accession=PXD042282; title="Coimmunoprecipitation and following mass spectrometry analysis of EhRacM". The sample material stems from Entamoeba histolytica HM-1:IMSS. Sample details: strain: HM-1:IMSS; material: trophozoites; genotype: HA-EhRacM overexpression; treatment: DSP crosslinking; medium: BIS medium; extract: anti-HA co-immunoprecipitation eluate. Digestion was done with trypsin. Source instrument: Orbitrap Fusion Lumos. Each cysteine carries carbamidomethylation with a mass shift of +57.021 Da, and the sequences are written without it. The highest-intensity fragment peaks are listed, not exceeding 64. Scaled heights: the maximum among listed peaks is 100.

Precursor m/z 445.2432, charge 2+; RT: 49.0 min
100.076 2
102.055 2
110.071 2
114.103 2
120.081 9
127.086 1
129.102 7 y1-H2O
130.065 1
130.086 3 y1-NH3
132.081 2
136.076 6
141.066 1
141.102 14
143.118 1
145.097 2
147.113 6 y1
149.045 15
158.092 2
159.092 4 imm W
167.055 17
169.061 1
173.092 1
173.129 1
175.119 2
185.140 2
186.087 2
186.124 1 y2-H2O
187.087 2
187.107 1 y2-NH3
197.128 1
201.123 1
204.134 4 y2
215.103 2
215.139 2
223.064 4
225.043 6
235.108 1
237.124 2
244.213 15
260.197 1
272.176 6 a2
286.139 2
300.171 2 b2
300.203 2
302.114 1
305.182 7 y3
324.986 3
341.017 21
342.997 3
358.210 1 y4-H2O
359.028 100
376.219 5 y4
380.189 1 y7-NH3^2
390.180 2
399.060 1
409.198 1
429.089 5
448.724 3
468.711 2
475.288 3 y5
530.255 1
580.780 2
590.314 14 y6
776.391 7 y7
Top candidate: LWDVATGK
P(correct): 99%
Not ruled out: none
Modified residues: none; Formula: C41H64N10O12; Precursor mass error: +1.5 ppm; Backbone bonds with an ion: 7 of 7; Protein's organism: Entamoeba histolytica; Neutral mass: 888.472 Da; Residues the ladder does not order: none